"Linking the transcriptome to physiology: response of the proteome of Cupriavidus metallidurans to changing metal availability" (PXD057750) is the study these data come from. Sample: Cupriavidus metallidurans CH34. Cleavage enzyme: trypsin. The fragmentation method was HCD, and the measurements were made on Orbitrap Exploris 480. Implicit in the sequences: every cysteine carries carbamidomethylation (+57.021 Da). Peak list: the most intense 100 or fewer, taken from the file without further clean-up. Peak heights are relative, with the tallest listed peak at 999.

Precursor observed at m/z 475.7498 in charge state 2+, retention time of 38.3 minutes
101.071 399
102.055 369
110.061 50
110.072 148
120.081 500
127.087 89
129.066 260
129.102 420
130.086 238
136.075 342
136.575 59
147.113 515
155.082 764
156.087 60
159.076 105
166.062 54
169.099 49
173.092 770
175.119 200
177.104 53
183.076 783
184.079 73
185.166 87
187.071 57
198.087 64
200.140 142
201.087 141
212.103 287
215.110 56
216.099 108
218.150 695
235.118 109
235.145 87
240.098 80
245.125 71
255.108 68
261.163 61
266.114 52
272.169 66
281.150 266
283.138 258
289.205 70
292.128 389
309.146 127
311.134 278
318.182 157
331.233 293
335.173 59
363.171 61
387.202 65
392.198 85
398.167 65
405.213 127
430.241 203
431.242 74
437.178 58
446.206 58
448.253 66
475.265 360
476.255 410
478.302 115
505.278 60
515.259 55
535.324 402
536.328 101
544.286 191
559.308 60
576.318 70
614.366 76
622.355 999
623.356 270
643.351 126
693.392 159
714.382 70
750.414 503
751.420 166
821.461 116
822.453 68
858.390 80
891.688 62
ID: EAGASGFLAK (99%)
Modifications: none
Formula: C42H67N11O14
Cleavages seen: 8 of 9
Neutral mass: 949.485 Da
Identified fragments:
mz,ion
147.113,y1
218.150,y2
331.233,y3
478.302,y4
535.324,y5
622.355,y6
693.392,y7
750.414,y8
201.087,b2
129.102,y1-H2O
130.086,y1-NH3
200.140,y2-H2O
183.076,b2-H2O
240.098,b3-H2O
311.134,b4-H2O
398.167,b5-H2O
102.055,a1
173.092,a2
101.071,AG-CO internal
129.066,AG internal
159.076,AS internal
198.087,GAS-H2O internal
216.099,GAS internal
292.128,SGF internal
318.182,GFL internal
405.213,SGFL internal
120.081,immonium F
184.079,b2-H2O isotope
536.328,y5 isotope
623.356,y6 isotope
751.420,y8 isotope